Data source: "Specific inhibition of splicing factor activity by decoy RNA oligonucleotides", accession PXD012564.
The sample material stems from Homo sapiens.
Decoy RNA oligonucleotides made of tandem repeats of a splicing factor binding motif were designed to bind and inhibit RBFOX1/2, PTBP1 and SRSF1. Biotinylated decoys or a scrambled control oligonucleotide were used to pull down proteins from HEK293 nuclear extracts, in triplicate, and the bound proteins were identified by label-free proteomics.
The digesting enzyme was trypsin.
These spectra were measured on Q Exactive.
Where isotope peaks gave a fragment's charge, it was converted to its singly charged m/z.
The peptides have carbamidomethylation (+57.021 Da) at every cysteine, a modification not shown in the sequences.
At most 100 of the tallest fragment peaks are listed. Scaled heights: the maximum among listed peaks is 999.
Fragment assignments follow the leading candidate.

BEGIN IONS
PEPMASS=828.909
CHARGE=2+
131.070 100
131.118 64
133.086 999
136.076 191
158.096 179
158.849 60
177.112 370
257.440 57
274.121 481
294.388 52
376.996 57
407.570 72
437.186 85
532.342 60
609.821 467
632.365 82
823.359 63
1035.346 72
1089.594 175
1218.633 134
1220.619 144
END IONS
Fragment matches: 1089.594 y10, 1220.619 y11 +M, 274.121 b2 +LC, 437.186 b3 +Y, 136.076 immonium Y
Best match: LCYMGLLQFGPTEK - 0.60